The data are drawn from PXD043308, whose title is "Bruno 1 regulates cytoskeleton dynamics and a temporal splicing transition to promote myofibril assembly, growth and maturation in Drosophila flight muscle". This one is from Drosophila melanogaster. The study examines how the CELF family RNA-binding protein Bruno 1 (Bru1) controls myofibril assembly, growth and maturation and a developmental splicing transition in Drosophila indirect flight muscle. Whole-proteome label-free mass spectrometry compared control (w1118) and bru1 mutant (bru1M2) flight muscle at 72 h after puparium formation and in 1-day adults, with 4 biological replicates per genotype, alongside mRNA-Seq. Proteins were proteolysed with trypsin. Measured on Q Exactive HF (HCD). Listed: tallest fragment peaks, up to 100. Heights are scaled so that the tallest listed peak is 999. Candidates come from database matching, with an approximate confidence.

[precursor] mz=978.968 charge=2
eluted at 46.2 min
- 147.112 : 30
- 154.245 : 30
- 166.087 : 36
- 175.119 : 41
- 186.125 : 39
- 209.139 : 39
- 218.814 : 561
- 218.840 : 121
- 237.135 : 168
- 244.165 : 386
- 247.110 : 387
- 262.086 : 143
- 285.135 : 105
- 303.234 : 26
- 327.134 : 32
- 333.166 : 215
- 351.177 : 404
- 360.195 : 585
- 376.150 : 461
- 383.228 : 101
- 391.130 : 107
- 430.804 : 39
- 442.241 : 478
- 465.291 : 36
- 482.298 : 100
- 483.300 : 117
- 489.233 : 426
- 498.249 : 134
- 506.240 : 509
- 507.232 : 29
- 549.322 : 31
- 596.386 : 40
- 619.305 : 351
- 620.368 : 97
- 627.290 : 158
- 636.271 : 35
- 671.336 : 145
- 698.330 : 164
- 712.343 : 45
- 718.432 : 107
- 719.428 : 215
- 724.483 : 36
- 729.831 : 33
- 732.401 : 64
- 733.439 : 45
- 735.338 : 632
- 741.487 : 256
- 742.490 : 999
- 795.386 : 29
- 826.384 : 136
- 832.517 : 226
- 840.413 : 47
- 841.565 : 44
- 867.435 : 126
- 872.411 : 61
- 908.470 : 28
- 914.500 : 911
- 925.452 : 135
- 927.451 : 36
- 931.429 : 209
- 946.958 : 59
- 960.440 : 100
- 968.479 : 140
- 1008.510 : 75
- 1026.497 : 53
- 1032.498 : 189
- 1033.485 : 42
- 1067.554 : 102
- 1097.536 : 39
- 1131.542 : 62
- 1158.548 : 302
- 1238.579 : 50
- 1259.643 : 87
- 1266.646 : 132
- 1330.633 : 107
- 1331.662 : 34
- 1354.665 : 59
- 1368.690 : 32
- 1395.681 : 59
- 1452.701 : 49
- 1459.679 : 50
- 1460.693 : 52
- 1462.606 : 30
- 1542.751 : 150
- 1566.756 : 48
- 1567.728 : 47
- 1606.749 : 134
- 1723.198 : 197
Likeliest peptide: NVHFEAQVTPVNDPSM(ox)R
Estimated confidence: 99%
Calculated mass: 1955.9160 Da; Bond coverage: 10 of 16; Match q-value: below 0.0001; Source protein: Titin (sls, Q9I7U4); Residues: 768-784; Organism: Drosophila melanogaster; Residues the ladder does not order: N1-V2, P10-D13, P14-M16
Fragment annotation: y4 at 506.240, y4-CH4SO at 442.241, b3 at 351.177, b3-H2O at 333.166, y8 at 931.429, b6 at 698.330, b5 at 627.290, y14-CH4SO at 1542.751, y9-CH4SO at 968.479, b7 at 826.384, b8 at 925.452, y14 at 1606.749, b4 at 498.249, y12-CH4SO at 1266.646, y8-CH4SO at 867.435, y12 at 1330.633, y10-CH4SO at 1067.554, y10 at 1131.542, y15++ at 872.411, y13-CH4SO at 1395.681, b9 at 1026.497, y13 13C at 1460.693, y13 at 1459.679, y15-CH4SO++ at 840.413, y1 at 175.119, a2 at 186.125